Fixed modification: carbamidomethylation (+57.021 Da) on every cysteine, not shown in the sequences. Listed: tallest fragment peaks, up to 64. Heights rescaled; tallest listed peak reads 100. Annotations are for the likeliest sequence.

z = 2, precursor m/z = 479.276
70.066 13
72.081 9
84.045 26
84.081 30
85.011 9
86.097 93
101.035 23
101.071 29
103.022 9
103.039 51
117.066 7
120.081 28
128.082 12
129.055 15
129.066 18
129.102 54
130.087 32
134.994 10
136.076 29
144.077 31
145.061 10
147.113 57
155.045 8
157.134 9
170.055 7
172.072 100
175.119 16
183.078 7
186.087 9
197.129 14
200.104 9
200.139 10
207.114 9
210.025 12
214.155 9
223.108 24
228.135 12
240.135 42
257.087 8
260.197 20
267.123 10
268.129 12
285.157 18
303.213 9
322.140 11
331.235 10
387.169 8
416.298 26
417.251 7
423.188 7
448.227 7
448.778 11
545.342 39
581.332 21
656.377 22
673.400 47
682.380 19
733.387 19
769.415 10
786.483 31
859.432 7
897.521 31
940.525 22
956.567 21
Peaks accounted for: b1 at 172.072; imm(L/I) at 86.097; y1 at 147.113; y1-H2O at 129.102; y5 at 673.400; y4 at 545.342; y1-NH3 at 130.087; y6 at 786.483; a1 at 144.077; imm(K-NH3) at 84.081; imm(Q) at 101.071; y3 at 416.298; imm(E-H2O) at 84.045; y5-NH3 at 656.377; b2 at 285.157; b2-NH3 at 268.129; y2 at 303.213
Candidates:
  [Carbamyl]-QIQELRK (0.45)
  [Carbamyl]-QLQELRK (0.45)
These differ only by I and L, which have the same mass.
Observed mass: 956.537 Da

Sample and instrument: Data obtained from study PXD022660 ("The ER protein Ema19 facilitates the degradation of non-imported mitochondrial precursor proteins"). The study covers Chlamydomonas reinhardtii and Saccharomyces cerevisiae. Recorded for this sample: material: cell lysate; medium: full medium with 2% glucose; extract: GFP-Trap co-immunoprecipitation, on-bead tryptic digest. Proteolysis: trypsin. Instrument for these spectra: Q Exactive HF. Fragments with a clear isotope pattern were recalculated as singly charged ions.